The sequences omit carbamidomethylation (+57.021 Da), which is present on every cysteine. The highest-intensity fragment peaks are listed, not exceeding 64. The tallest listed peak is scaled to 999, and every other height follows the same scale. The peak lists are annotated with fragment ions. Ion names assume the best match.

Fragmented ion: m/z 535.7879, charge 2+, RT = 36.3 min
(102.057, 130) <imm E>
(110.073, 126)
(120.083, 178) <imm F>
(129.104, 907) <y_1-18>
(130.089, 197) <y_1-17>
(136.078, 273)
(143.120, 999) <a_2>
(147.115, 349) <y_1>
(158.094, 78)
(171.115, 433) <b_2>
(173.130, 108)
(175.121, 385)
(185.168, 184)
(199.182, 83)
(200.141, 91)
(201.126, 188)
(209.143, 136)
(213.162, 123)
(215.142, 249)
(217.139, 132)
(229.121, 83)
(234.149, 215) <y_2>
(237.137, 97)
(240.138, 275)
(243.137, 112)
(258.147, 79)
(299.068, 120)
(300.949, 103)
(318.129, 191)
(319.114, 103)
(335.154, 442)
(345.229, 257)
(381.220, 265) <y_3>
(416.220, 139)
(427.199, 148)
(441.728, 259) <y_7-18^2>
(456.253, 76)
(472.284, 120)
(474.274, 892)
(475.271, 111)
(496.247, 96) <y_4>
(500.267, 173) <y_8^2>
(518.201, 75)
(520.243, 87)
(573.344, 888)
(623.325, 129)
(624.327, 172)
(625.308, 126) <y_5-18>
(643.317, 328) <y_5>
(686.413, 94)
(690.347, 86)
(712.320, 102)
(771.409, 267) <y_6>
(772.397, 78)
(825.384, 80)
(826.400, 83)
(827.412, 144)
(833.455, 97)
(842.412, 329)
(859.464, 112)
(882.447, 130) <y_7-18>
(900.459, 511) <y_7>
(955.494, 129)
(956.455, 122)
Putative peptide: AVEKFDFSK [0.99]
Chemical formula: C50H75N11O15
Mass error: +15.7 ppm
Intensity explained: 40%
Cleavages seen: 8 of 8
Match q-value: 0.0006
Protein match: RNA polymerase sigma factor SigA (sigA, A0A1D2LHL7)
Protein positions: 165-173
Protein's organism: Brochothrix thermosphacta
Measured neutral mass: 1069.561 Da

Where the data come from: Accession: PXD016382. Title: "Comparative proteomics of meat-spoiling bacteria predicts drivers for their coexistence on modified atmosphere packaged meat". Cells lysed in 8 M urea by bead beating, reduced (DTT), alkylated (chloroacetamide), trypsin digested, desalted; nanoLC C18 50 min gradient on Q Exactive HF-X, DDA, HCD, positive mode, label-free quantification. Recorded for this sample: material: bacterial cells; medium: meat simulation medium; time: exponential growth phase. Protease for the digest: trypsin. Fragmentation was carried out by HCD, with Q Exactive HF-X as the instrument.